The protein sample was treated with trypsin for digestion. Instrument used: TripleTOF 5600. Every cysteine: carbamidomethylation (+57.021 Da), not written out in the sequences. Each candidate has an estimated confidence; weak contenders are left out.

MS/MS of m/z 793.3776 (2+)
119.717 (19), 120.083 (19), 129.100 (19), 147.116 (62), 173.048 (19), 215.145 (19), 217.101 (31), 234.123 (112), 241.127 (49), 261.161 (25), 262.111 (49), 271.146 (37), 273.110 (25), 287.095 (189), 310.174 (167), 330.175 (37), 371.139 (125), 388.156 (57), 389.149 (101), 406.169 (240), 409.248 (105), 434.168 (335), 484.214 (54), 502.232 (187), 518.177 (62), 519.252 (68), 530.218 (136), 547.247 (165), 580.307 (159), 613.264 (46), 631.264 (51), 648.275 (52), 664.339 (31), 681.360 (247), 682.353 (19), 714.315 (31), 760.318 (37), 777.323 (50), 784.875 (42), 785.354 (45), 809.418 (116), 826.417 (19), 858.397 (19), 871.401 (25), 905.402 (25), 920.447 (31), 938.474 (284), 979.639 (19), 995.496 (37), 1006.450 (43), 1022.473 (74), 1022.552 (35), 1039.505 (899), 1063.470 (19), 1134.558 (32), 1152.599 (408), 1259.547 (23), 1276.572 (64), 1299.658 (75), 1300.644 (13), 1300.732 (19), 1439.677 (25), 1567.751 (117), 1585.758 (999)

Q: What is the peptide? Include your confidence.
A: GDNFITEQTGNVYK (prob. 99%)

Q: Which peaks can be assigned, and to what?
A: 120.083 imm(F), 261.161 internal FI, 287.095 b3, 310.174 y2, 406.169 a4, 409.248 y3, 434.168 b4, 530.218 b5-NH3, 547.247 b5, 580.307 y5, 631.264 b6-NH3, 664.339 y6-NH3, 681.360 y6, 760.318 b7-NH3, 784.875 precursor-NH3²⁺, 809.418 y7, 905.402 b8, 920.447 y8-H2O, 938.474 y8, 1006.450 b9, 1022.473 y9-NH3, 1039.505 y9, 1063.470 b10, 1134.558 y10-H2O, 1152.599 y10, 1259.547 b12-NH3, 1276.572 b12, 1299.658 y11, 1585.758 precursor

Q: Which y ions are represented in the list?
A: y2, y3, y5, y6, y7, y8, y9, y10 and y11.

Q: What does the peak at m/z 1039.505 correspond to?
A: The peak at m/z 1039.505 is y9: the last 9 residues (TEQTGNVYK), charge 1+.